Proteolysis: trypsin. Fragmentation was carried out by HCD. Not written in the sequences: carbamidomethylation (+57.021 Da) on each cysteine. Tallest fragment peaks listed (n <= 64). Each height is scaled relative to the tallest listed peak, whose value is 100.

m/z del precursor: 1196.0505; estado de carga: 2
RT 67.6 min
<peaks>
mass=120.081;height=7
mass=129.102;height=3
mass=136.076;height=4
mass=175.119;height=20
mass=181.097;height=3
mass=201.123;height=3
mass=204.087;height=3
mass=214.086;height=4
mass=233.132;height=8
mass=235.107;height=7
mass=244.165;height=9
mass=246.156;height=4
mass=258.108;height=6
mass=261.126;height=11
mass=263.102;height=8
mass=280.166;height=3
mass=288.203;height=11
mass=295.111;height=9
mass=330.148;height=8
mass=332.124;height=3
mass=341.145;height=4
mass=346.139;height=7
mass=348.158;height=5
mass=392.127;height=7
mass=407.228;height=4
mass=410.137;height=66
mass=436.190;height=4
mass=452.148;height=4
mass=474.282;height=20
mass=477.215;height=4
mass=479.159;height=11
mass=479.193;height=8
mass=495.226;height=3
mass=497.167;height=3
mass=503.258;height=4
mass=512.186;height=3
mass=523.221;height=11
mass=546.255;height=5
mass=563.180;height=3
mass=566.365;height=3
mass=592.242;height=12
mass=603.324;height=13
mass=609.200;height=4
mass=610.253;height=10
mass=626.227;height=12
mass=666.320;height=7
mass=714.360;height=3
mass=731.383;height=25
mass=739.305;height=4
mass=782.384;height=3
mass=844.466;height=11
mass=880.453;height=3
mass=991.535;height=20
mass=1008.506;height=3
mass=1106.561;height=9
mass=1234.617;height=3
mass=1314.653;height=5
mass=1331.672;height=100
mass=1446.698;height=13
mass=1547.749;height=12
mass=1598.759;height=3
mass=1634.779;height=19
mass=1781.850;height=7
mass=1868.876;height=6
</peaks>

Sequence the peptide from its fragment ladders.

From precursor m/z 1196.0505 and charge 2+, the neutral mass comes to 2390.086 Da.

y ladder, starting at 19.018 for water plus a proton, read from the C-terminus:
y1 175.119: +156.101 = R
y2 288.203: +113.084 = L/I
y3 474.282: +186.079 = W
y4 603.324: +129.042 = E
y5 731.383: +128.059 = Q
y6 844.466: +113.083 = L/I
y7 991.535: +147.069 = F
y8 1106.561: +115.026 = D
y9 1234.617: +128.056 = Q
y10 1331.672: +97.055 = P
y11 1446.698: +115.026 = D
y12 1547.749: +101.051 = T
y13 1634.779: +87.030 = S
y14 1781.850: +147.071 = F
y15 1868.876: +87.026 = S
Subtracting the last y ion from MH+: 522.22 = an unassigned stretch

The b ladder begins at 1.007 (a proton) and is read from the N-terminus:
b2 263.102: +262.095 = possibly D + F, or M + M (order not shown)
b3 410.137: +147.035 = M(+15.99)
b4 523.221: +113.084 = L/I
b5 610.253: +87.032 = S

Putting the steps together: (262.095 Da)M[+15.9949]LSFSTDPQDFLQEWLR. This is not a full sequence. Each L may be isoleucine.

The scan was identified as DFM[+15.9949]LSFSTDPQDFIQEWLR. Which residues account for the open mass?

262.095 Da is DF, whose residues add up to 262.095.
The peptide's calculated mass is 2390.089 Da.

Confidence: almost certain, 99%
Fragment annotation:
mz,ion
175.119,y1
288.203,y2
474.282,y3
603.324,y4
731.383,y5
844.466,y6
991.535,y7
1106.561,y8
1234.617,y9
1331.672,y10
1446.698,y11
1547.749,y12
1634.779,y13
1781.850,y14
1868.876,y15
263.102,b2
410.137,b3
523.221,b4
610.253,b5
714.360,y5-NH3
1314.653,y10-NH3
346.139,b3-CH4SO
392.127,b3-H2O
546.255,b5-CH4SO
592.242,b5-H2O
739.305,b6-H2O
235.107,a2
495.226,a4
201.123,int. LS
233.132,int. M[+15.9949]L-CO
258.108,int. QE
261.126,int. M[+15.9949]L
295.111,int. FM[+15.9949]
330.148,int. M[+15.9949]LS-H2O
341.145,int. DPQ
348.158,int. M[+15.9949]LS
120.081,imm F